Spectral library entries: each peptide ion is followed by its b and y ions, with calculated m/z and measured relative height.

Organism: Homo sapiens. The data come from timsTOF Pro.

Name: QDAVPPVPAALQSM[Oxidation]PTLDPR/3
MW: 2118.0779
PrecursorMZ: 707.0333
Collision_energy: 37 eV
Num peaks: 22
244.093 320 b2
272.172 999 y2
315.130 696 b3
349.695 425 y6++
387.199 235 y3
414.198 602 b4
423.213 235 y7++
500.283 53 y4
511.251 392 b5
601.330 344 y5
608.304 324 b6
698.383 344 y6
706.864 477 y13++
707.372 271 b7
845.419 352 y7
853.451 805 y16++
932.451 202 y8
946.499 364 b10
1060.509 243 y9
1173.593 307 y10
1187.642 162 b12
1244.630 332 y11

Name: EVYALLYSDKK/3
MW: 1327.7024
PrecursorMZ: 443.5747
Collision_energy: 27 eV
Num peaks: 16
229.118 114 b2
275.208 130 y2
377.211 171 y6++
390.235 355 y3
392.182 267 b3
433.753 189 y7++
463.219 222 b4
469.271 240 y8++
477.267 467 y4
550.803 213 y9++
576.303 123 b5
640.330 999 y5
689.387 50 b6
753.414 492 y6
866.498 420 y7
937.535 76 y8

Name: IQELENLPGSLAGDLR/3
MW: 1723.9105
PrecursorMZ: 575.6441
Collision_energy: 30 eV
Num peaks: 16
288.203 999 y2
371.193 660 b3
443.243 466 y9++
460.251 728 y4
484.277 347 b4
531.289 965 y5
613.319 626 b5
621.328 847 y12++
644.373 390 y6
727.362 677 b6
731.405 584 y7
788.426 432 y8
840.446 542 b7
885.479 186 y9
1081.552 347 b10
1241.648 491 y12

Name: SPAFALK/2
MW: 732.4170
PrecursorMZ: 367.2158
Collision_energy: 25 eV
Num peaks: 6
260.197 465 y2
331.234 418 y3
474.235 482 b5
478.302 999 y4
549.340 720 y5
646.392 401 y6